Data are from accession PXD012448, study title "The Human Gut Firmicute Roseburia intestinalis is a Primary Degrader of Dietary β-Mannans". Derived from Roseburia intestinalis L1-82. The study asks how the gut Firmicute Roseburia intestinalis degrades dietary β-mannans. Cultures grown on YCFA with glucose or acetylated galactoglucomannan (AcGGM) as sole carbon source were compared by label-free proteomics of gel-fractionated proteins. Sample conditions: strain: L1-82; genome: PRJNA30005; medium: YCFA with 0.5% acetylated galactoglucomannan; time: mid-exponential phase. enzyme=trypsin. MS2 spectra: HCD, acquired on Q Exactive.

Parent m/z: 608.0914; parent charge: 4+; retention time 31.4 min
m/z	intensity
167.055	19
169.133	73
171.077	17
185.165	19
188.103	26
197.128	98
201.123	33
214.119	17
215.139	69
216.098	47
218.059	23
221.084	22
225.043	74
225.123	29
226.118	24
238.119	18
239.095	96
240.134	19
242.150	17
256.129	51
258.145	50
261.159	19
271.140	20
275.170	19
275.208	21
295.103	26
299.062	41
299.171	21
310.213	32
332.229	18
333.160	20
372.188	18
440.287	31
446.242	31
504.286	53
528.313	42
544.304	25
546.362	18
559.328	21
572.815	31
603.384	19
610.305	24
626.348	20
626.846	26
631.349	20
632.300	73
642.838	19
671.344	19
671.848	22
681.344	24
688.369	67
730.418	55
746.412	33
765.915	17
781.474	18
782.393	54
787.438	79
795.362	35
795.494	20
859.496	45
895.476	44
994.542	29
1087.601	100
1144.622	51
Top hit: (cam)-M(ox)KLIEVIAGVNTPDETVSAIKK
Probability: 25%
Lower-ranked matches: M(ox)K(cam)LIEVIAGVNTPDETVSAIKK (prob. 15%)
Observed mass: 2428.336 Da
Peak identities for the first candidate:
275.208	y2+
333.160	b2+
446.242	b3+
544.304	y10++
546.362	y5+
559.328	b4+
642.838	y12-H2O++
671.344	b5-NH3+
688.369	b5+
787.438	b6+
1087.601	y10+